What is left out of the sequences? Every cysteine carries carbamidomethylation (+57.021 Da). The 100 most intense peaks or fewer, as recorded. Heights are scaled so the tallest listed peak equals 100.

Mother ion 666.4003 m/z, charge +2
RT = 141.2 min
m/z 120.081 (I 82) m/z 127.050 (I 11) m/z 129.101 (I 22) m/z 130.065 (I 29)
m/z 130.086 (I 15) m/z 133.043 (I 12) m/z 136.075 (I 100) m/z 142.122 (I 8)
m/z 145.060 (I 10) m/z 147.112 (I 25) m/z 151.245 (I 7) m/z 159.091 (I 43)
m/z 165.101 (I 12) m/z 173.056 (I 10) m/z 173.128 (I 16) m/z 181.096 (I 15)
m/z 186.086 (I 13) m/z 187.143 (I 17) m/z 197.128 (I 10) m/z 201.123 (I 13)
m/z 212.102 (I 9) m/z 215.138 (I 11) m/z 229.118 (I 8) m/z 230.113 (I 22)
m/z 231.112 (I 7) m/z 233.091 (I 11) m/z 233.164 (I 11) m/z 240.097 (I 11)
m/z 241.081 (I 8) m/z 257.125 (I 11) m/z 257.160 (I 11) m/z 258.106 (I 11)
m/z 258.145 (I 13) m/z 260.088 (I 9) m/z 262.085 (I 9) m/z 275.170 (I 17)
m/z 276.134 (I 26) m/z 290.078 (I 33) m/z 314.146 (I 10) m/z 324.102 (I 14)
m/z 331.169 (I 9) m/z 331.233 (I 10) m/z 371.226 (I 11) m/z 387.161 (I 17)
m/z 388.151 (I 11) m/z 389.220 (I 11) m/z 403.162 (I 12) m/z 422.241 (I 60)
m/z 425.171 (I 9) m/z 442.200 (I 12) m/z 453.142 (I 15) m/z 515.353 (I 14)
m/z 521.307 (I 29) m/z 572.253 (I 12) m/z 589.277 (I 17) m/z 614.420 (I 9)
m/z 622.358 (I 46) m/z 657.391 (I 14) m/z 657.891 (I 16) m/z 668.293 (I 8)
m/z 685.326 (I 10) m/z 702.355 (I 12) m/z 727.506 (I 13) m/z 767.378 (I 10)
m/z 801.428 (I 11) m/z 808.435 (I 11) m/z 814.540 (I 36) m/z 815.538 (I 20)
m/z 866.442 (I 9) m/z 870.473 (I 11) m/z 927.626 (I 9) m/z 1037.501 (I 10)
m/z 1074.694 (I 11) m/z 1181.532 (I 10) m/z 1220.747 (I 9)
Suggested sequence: QEFISLVAIALK
Match probability: 99%
Modifications: none | Calculated monoisotopic mass: 1330.7860 Da | Explained intensity: 32% | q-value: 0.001 | Protein match: Protein S100-A12 (S100A12, P80511) | Protein positions: 72-83 | Species: Homo sapiens | Neutral mass: 1330.786 Da | Specificity: one end was not made by the enzyme | Order not shown by the fragments: Q1-E2, A8-I9, A10-L11
Interpreted peaks:
ion	m/z
immonium F	120.081
y1-H2O	129.101
y1-NH3	130.086
y1	147.112
a2	230.113
b2-H2O	240.097
b2-NH3	241.081
b2	258.106
y3	331.233
int(SLVA)	371.226
b3-H2O	387.161
b3-NH3	388.151
y5	515.353
y6	614.420
p-H2O^2	657.391
p-NH3^2	657.891
y7	727.506
y8	814.540
y8 isotope	815.538
b8-H2O	870.473
y9	927.626
y10	1074.694

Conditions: The sample originates from Homo sapiens. Recorded for this sample: material: L-PRF conditioned medium; extract: conditioned medium, 3 kDa ultrafiltration. Proteins were proteolysed with trypsin. Mass spectrometer: LTQ Orbitrap Elite. Fragmentation method: HCD.